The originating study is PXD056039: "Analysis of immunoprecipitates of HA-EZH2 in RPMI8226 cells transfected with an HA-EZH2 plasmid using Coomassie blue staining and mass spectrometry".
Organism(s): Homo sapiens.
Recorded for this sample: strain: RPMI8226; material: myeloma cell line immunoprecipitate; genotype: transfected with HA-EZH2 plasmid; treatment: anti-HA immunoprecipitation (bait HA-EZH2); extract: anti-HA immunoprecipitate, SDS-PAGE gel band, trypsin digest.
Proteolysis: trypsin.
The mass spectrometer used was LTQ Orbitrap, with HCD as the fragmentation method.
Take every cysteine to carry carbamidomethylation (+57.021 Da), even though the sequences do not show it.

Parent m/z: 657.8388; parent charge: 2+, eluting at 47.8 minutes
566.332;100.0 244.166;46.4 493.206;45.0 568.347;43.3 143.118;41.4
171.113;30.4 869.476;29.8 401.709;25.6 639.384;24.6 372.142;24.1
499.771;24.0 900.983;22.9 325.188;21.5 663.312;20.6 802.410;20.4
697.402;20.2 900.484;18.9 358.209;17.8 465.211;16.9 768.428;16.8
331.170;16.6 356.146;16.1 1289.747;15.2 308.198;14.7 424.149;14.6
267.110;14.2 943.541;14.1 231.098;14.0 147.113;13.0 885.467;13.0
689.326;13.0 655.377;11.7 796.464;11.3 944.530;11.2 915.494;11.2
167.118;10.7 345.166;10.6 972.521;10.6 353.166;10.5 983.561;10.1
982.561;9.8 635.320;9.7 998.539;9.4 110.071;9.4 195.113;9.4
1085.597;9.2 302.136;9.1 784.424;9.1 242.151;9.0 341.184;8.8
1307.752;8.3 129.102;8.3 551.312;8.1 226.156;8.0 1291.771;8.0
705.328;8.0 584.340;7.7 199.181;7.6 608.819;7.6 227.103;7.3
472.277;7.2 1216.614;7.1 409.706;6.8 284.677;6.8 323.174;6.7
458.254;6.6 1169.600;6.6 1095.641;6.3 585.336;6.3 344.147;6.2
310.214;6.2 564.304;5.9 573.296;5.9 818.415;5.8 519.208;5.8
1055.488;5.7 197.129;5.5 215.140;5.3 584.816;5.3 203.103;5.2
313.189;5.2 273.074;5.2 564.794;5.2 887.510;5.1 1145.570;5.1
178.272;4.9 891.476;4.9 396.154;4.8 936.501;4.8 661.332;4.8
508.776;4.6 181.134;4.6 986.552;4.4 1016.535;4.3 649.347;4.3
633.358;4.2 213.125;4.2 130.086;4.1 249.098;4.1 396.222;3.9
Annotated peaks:
- H immonium, 110.07
- y_1-H2O, 129.10
- y_1-NH3, 130.09
- y_1, 147.11
- b_2, 273.07
- a_3, 344.15
- b_3, 372.14
- y_8(2+), 472.28
- b_4, 519.21
- y_6, 697.40
- y_7, 796.46
- y_8, 943.54
- b_9, 1055.49
Ranking: {"[Formyl]-EDVFVHQTAIK": "speculative, 35%", "another sequence or form": "fair, 65%"}